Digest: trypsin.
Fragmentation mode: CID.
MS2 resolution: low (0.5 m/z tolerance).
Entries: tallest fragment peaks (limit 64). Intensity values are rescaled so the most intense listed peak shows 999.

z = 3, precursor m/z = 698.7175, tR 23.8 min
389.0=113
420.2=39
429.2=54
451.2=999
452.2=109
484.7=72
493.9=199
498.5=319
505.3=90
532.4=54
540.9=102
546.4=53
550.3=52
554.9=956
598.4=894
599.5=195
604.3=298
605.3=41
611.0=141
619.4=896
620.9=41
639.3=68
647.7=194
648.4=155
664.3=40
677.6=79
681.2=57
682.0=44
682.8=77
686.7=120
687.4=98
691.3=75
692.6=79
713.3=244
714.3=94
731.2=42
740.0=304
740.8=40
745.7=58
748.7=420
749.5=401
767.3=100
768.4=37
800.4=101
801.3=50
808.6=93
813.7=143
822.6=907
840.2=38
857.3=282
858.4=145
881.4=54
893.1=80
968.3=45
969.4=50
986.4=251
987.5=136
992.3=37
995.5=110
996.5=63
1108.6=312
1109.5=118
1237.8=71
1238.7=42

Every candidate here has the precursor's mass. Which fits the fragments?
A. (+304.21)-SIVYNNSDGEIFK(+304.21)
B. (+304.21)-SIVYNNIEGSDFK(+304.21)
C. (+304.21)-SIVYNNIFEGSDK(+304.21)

Option B. b and y ions that find a matching peak: 11 for A, 18 for B and 13 for C.

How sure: confident, 99%
Peak identities: 451.2 is y1, 598.4 is y2, 713.3 is y3, 800.4 is y4, 857.3 is y5, 429.2 is y5++, 986.4 is y6, 493.9 is y6++, 550.3 is y7++, 664.3 is y9++, 745.7 is y10++, 505.3 is b2, 604.3 is b3, 767.3 is b4, 881.4 is b5, 995.5 is b6, 498.5 is b6++, 1108.6 is b7, 554.9 is b7++, 619.4 is b8++, 647.7 is b9++, 691.3 is b10++, 748.7 is b11++, 822.6 is b12++, 969.4 is y6-NH3, 484.7 is y6-H2O++, 740.0 is b11-H2O++, 452.2 is y1 isotope, 599.5 is y2 isotope, 605.3 is b3 isotope, 714.3 is y3 isotope, 768.4 is b4 isotope, 801.3 is y4 isotope, 858.4 is y5 isotope, 987.5 is y6 isotope, 996.5 is b6 isotope, 1109.5 is b7 isotope